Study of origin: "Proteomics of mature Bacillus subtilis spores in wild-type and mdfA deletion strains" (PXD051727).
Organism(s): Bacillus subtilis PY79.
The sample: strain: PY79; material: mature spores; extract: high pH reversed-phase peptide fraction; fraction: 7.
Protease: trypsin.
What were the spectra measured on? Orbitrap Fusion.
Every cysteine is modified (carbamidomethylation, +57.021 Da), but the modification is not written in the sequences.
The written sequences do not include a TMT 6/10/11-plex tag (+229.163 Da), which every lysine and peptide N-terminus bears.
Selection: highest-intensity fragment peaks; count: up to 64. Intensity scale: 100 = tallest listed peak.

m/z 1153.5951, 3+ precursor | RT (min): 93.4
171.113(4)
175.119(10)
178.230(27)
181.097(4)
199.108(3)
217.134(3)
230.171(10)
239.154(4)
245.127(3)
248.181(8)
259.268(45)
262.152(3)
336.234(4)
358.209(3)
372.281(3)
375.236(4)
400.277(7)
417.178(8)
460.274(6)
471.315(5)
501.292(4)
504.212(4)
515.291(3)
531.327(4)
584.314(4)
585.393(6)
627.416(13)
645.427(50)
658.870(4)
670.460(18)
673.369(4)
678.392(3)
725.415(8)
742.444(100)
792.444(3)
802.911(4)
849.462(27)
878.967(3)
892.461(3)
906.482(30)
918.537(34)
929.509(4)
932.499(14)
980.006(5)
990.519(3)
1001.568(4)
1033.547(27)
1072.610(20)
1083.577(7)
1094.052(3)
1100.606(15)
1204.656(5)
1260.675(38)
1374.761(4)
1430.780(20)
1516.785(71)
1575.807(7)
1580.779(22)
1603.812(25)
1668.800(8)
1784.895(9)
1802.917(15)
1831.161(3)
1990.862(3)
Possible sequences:
1) GLARDGFM(+15.99)APFGDSPTVGIGGITM(+15.99)GGGFGVLSR - 0.90
Modified residues: oxidation on M8 and oxidation on M24
Molecular formula: C149[13C]4H241N40[15N]O46S2
Monoisotopic mass: 3457.7325 Da
Intensity explained: 55%
Backbone bonds with an ion: 12 of 32
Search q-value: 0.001
Source protein: Uncharacterized FAD-linked oxidoreductase YvdP (yvdP, O06997)
Location: 112-144
Protein's organism: Bacillus subtilis
Observed mass: 3457.763 Da
Stretches of unproven order: G1-L2, G6-D13, S14-M24, G29-V30
Explained peaks:
175.119 y1
230.171 whole tag
245.127 y2-17
262.152 y2
358.209 y3-17
372.281 a2
375.236 y3
400.277 b2
417.178 int(PFGD)
471.315 b3
504.212 int(PFGDS)
531.327 y5
627.416 b4
678.392 y6
725.415 b5-17
742.444 b5
792.444 y8
849.462 y9
929.509 b7-17
932.499 y10-64
1033.547 y11-64
1100.606 b9-64
1260.675 y14-64
1430.780 y16-64
1516.785 b13-64
1580.779 b13
1603.812 b14-64